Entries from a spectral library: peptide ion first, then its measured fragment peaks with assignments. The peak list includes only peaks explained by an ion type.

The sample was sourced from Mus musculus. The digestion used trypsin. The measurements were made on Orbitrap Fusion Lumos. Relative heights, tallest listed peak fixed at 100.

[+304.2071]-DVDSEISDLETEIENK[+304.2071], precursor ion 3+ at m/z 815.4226
305.2143 [40] [cleaved tag];
451.3197 [73] [y(1)];
565.3628 [26] [y(2)];
634.3366 [23] [b(3)];
694.4036 [29] [y(3)];
721.3683 [16] [b(4)];
807.4893 [18] [y(4)];
850.4109 [100] [b(5)];
963.4960 [30] [b(6)];
1165.5524 [44] [b(8)]
Probability correct: 99%

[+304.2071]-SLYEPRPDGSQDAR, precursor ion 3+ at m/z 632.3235
136.0756 [25] [Y immonium];
158.0923 [11] [y(1)-NH3];
175.1189 [36] [y(1)];
229.1293 [8] [y(2)-NH3];
246.1559 [100] [y(2)];
254.1610 [8] [int. PR];
305.2143 [16] [cleaved tag];
392.2463 [9] [b(1)];
466.2403 [11] [int. PRPD];
505.3302 [14] [b(2)];
640.3985 [5] [a(3)];
668.3928 [13] [b(3)];
797.4344 [12] [b(4)];
825.4065 [9] [b(12)²⁺];
845.3726 [25] [y(8)];
1081.4985 [11] [y(10)-NH3];
1098.5280 [35] [y(10)]
Probability correct: 99%

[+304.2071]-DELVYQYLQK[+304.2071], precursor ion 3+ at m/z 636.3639
136.0755 [62] [Y immonium];
292.1290 [23] [int. YQ];
305.2143 [14] [cleaved tag];
420.2411 [7] [b(1)];
451.3197 [72] [y(1)];
549.2836 [20] [b(2)];
561.3676 [6] [y(2)-H2O];
562.3514 [19] [y(2)-NH3];
579.3781 [39] [y(2)];
634.3727 [6] [a(3)];
662.3675 [67] [b(3)];
692.4618 [22] [y(3)];
733.4406 [8] [a(4)];
761.4355 [100] [b(4)];
855.5247 [13] [y(4)];
924.4980 [25] [b(5)];
1052.5560 [22] [b(6)]
Probability correct: 99%

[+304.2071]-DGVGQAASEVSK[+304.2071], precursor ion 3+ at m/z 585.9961
158.0923 [7] [int. GQ-CO];
186.0872 [25] [int. GQ];
199.0711 [4] [int. SE-H2O];
217.0816 [7] [int. SE];
305.2144 [17] [cleaved tag];
420.2414 [10] [b(1)];
451.3200 [37] [y(1)];
477.2628 [29] [b(2)];
538.3521 [72] [y(2)];
548.3364 [15] [a(3)];
576.3312 [100] [b(3)];
633.3527 [46] [b(4)];
637.4205 [21] [y(3)];
733.4162 [6] [a(5)];
761.4111 [65] [b(5)];
766.4629 [5] [y(4)];
832.4492 [43] [b(6)];
853.4946 [8] [y(5)];
903.4857 [7] [b(7)]
Probability correct: 99%